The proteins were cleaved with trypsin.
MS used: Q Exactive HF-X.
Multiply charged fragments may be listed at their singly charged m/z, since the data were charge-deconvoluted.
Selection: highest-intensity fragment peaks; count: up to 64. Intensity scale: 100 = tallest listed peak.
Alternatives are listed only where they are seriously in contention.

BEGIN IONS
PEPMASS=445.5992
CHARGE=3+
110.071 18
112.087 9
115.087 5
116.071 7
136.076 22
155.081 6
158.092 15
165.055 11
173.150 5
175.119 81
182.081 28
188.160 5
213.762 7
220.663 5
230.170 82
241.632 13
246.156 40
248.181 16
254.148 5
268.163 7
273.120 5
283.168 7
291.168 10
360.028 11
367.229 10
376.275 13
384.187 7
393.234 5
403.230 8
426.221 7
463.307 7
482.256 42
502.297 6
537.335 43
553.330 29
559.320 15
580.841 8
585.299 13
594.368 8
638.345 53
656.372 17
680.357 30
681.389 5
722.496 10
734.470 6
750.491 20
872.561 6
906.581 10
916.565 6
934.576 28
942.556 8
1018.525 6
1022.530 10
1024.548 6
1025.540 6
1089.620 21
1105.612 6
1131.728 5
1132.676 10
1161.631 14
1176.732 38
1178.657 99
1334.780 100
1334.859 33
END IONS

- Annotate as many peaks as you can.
  y(1) +R (175.12), y(5) (585.30), y(6) +K[TMT6plex] (942.56), b(1) +[TMT6plex]-Y (393.23), b(2) +K[TMT6plex] (750.49), b(4) +PS (934.58), b(6)++ +PE (580.84), y(1)-NH3 (158.09), y(3)-NH3 (384.19), b(4)-H2O (916.57), a(2) (722.50), a(4) (906.58), parent (1334.78), immonium R-NH3 (112.09), immonium Y (136.08), intact tag (230.17)

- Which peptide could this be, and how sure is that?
  [TMT6plex]-YK[TMT6plex]PSPER
Certainty: 0.90

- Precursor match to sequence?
  Theoretical m/z 445.5993; mass error -0.2 ppm.

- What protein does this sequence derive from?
  Signal-induced proliferation-associated 1-like protein 3 (SIPA1L3, O60292), residues 1172 to 1178 (other genes whose proteins hold it: 1).